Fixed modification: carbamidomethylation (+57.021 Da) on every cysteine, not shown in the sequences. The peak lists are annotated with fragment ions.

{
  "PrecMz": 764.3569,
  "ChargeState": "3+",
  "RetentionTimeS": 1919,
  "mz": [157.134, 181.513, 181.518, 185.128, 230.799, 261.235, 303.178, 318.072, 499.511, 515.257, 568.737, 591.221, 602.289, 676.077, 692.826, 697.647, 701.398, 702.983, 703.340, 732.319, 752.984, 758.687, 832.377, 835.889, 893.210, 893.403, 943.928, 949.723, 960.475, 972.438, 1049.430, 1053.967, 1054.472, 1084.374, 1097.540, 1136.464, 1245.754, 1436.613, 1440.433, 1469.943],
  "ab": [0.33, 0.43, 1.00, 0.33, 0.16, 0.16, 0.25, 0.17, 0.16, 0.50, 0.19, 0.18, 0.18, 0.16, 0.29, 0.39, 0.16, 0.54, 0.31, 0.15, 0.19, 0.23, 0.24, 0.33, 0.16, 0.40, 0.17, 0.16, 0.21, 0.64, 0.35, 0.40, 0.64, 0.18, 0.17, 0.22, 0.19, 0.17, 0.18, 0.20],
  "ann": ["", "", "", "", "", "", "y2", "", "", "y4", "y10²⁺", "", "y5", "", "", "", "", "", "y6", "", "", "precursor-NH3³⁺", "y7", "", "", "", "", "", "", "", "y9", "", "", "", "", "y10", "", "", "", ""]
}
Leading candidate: KASLGVSYYSVSGCETSPDQR (prob. 90%)
PTMs: only the fixed ones | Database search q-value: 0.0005 | Taxon: Chlamydomonas reinhardtii | Precursor neutral mass: 2290.049 Da

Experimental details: Organism of origin: Chlamydomonas reinhardtii. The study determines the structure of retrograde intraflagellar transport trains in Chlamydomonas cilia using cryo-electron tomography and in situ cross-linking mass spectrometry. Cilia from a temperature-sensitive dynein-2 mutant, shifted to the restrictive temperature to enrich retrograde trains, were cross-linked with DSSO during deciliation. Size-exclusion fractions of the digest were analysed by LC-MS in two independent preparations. Experimental condition: strain: CC-4422 (dhc1b-3, mt+); genotype: dhc1b-3 temperature-sensitive dynein-2 heavy chain mutant; material: cilia; treatment: 34 °C for 10 hours, in situ DSSO cross-linking; medium: Tris-acetate-phosphate (TAP); extract: DSSO cross-linked peptides, size exclusion chromatography fraction; fraction: SEC C4. Proteins were digested with trypsin. The instrument used was Orbitrap Eclipse.